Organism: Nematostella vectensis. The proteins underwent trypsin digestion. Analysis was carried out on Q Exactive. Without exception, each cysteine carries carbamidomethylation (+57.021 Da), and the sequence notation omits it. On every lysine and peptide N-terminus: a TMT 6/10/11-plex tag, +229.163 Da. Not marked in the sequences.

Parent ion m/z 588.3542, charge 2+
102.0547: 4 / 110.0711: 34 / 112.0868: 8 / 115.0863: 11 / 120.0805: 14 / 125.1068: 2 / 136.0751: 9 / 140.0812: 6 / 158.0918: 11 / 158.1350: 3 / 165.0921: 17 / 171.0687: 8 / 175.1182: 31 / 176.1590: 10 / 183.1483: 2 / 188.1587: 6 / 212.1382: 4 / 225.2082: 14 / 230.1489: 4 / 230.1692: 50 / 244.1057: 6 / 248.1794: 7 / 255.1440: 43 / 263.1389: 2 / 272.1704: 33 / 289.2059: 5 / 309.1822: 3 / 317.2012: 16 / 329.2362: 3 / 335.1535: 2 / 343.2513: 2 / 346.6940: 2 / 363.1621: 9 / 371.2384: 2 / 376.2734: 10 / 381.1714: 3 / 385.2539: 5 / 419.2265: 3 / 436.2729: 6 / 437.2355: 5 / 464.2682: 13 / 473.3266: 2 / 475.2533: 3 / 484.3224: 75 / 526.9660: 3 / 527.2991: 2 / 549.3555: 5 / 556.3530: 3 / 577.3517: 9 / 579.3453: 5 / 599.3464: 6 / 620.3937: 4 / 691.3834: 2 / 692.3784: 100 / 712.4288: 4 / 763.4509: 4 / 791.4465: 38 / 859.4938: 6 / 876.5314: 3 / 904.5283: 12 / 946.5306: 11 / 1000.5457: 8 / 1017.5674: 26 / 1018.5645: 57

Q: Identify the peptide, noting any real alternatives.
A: SFIDVIPR
Confidence: 99%
Lower-ranked matches: nothing close

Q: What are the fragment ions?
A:
- 175.1182: y1+
- 272.1704: y2+
- 385.2539: y3+
- 484.3224: y4+
- 599.3464: y5+
- 712.4288: y6+
- 859.4938: y7+
- 317.2012: b1+
- 464.2682: b2+
- 577.3517: b3+
- 692.3784: b4+
- 791.4465: b5+
- 904.5283: b6+
- 158.0918: y1-NH3+
- 255.1440: y2-NH3+
- 289.2059: a1+
- 436.2729: a2+
- 549.3555: a3+
- 763.4509: a5+
- 876.5314: a6+
- 579.3453: precursor-H2O++
- 475.2533: FIDV internal
- 112.0868: imm. R-NH3
- 120.0805: imm. F
- 230.1692: cleaved tag

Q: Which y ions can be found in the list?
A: y1, y2, y3, y4, y5, y6 and y7.

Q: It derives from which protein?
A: VWFA domain-containing protein (NEMVEDRAFT_v1g207953, A7S7E3), residues 6895 to 6902.